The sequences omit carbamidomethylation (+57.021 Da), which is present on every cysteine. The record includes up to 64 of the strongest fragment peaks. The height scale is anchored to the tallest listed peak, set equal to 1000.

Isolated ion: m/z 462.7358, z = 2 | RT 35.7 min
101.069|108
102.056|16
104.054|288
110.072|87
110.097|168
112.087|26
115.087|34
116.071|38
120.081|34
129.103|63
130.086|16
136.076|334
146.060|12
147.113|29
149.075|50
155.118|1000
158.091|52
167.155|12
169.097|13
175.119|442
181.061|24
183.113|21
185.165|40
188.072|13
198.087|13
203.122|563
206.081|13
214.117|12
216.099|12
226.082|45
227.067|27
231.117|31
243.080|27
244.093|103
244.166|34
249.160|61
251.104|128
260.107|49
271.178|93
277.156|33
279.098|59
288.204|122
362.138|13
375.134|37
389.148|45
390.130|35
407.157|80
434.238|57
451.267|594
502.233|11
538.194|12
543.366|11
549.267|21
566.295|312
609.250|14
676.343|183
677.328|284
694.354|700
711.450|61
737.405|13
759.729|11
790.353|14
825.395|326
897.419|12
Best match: VMQDYLR, 0.99
Share of listed intensity explained: 69%; Cleavages seen: 6 of 6; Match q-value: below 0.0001; Measured neutral mass: 923.457 Da
Assignments: 104.054 is imm M; 112.087 is imm R-17; 136.076 is imm Y; 158.091 is y1-17; 175.119 is y1; 203.122 is a2; 216.099 is int QD-28; 231.117 is b2; 244.093 is int QD; 249.160 is int YL-28; 251.104 is int DY-28; 260.107 is int MQ; 271.178 is y2-17; 277.156 is int YL; 279.098 is int DY; 288.204 is y2; 375.134 is int MQD; 407.157 is int QDY; 434.238 is y3-17; 451.267 is y3; 549.267 is y4-17; 566.295 is y4; 676.343 is y5-18; 677.328 is y5-17; 694.354 is y5; 825.395 is y6

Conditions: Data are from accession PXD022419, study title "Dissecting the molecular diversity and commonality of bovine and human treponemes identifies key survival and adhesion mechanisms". Sample details: material: cell pellet. The sample was digested using trypsin. The peptides were measured on Q Exactive.